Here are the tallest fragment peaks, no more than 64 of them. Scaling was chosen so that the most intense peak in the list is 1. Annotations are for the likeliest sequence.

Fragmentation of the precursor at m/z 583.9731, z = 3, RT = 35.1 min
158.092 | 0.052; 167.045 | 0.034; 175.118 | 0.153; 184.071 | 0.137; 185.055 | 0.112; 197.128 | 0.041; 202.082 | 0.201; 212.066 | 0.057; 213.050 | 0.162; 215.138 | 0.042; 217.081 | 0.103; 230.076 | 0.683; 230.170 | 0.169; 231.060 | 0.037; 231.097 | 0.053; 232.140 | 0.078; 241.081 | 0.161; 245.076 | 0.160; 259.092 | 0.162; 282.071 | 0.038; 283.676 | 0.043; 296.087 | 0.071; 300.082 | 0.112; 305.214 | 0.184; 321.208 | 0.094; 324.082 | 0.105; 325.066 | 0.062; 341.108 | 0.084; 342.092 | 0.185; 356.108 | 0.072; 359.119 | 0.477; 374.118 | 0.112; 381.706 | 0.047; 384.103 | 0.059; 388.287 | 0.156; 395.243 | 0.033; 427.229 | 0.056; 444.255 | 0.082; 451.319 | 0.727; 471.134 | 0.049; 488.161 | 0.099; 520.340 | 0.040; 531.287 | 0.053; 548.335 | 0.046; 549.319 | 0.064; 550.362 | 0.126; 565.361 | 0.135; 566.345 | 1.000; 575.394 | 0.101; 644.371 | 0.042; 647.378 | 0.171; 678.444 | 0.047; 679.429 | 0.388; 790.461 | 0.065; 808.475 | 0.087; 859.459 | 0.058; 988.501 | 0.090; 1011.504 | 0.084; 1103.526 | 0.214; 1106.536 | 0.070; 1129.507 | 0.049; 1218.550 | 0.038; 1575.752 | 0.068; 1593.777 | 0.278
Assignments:
175.118,y1
444.255,y4
531.287,y5
644.371,y6
859.459,y8
988.501,y9
1103.526,y10
1218.550,y11
647.378,b3
381.706,b4++
1106.536,b7
158.092,y1-NH3
427.229,y4-NH3
305.214,cleaved tag
Possible identities:
  (tmtpro)-ARN(deam)DESQLSPATR (prob. 90%)
Matched intensity: 15%
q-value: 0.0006
Protein's organism: Mus musculus
Residues the ladder does not order: A1-R2, S6-Q7, P10-T12

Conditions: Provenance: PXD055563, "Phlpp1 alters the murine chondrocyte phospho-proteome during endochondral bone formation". Sample organism: Mus musculus. enzyme=trypsin. The experiment used Orbitrap Fusion Lumos as its mass spectrometer.